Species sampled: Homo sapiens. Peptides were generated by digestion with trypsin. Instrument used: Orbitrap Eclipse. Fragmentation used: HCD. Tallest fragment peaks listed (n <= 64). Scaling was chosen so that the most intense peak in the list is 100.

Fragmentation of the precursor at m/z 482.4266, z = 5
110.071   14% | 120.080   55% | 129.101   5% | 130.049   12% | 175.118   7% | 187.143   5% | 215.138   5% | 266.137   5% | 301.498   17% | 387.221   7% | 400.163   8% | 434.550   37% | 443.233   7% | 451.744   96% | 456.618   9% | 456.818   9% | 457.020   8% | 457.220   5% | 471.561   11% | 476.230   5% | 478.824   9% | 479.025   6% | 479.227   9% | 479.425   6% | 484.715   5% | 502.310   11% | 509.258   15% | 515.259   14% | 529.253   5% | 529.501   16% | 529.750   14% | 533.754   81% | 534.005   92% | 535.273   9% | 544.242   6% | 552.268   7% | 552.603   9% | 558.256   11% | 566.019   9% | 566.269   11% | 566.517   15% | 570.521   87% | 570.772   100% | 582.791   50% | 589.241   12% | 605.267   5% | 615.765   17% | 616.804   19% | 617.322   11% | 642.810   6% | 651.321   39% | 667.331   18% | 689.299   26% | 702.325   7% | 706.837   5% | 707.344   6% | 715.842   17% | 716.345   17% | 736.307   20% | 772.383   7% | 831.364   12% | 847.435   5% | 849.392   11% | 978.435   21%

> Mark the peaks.
110.07 imm(H) | 120.08 imm(F) | 130.05 b1 | 175.12 y1 | 301.50 y7^3 | 387.22 y6^2 | 400.16 int HFD | 434.55 y10^3 | 443.23 y7-17^2 | 451.74 y7^2 | 456.62 y18^5 | 456.82 y18^5 iso1 | 457.02 y18^5 iso2 | 457.22 y18^5 iso3 | 478.82 p-18^5 | 479.03 p-17^5 | 479.23 p-17^5 iso1 | 479.43 p-17^5 iso2 | 502.31 y4 | 509.26 y8^2 | 515.26 y12^3 | 582.79 y9^2 | 605.27 b5 | 642.81 y10-17^2 | 651.32 y10^2 | 706.84 y11-18^2 | 707.34 y11-18^2 iso1 | 715.84 y11^2 | 716.35 y11^2 iso1 | 736.31 b6 | 772.38 y12^2 | 978.44 b8

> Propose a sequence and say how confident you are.
[Acetyl]-SFGRDMELEHFDERDKAQR
Est. probability: 99%